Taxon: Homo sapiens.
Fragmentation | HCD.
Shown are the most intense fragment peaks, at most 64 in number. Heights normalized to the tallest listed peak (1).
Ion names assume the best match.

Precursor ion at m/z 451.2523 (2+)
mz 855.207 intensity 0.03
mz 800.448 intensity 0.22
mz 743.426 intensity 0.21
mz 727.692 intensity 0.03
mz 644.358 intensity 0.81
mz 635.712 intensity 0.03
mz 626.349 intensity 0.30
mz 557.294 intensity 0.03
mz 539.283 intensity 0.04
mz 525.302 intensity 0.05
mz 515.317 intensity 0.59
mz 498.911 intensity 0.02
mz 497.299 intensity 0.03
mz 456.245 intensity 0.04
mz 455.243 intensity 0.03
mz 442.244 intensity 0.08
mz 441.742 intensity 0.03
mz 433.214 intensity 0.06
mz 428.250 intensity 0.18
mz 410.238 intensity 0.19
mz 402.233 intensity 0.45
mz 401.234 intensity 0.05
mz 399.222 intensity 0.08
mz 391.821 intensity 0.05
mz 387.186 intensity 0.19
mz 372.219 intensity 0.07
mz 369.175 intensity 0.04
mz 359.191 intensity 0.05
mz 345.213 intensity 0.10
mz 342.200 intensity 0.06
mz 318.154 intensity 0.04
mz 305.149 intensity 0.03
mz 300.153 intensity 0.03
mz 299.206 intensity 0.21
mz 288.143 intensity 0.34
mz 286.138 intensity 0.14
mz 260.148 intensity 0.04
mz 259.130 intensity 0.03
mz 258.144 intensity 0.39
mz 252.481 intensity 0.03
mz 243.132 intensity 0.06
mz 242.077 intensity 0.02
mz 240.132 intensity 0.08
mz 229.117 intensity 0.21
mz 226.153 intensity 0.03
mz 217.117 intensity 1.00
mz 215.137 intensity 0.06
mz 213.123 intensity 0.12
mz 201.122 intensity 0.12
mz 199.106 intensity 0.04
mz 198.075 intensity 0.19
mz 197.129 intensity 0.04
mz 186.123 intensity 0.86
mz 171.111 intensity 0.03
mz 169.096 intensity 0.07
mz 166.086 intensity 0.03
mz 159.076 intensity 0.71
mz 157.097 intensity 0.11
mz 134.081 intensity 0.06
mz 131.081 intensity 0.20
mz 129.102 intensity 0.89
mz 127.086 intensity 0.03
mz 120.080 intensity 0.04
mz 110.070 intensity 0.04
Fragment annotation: 217.117 = y(2) +PT, 345.213 = y(3) +K, 402.233 = y(4) +G, 515.317 = y(5) +L, 644.358 = y(6) +E, 743.426 = y(7) +V, 372.219 = y(7)^2, 800.448 = y(8) +G, 159.076 = b(2) +TG, 258.144 = b(3) +V, 387.186 = b(4) +E, 557.294 = b(6) +LG, 199.106 = y(2)-H2O, 626.349 = y(6)-H2O, 240.132 = b(3)-H2O, 369.175 = b(4)-H2O, 539.283 = b(6)-H2O, 131.081 = a(2), 359.191 = a(4), 442.244 = precursor-H2O^2, 129.102 = int GV-CO, 157.097 = int GV, 171.111 = int LG, 186.123 = int GK, 201.122 = int VE-CO, 215.137 = int EL-CO, 226.153 = int KP, 229.117 = int VE, 243.132 = int EL, 286.138 = int GVE, 299.206 = int LGK, 300.153 = int ELG, 342.200 = int VEL, 399.222 = int GVEL, 428.250 = int ELGK
Assignment: TGVELGKPT [high]
Molecular formula: C39H68N10O14
Calculated monoisotopic mass: 900.4916 Da
Error: -1.8 ppm
Share of listed intensity explained: 83%
Protein's organism: Homo sapiens
Neutral mass: 900.490 Da
Residues the ladder does not order: P8-T9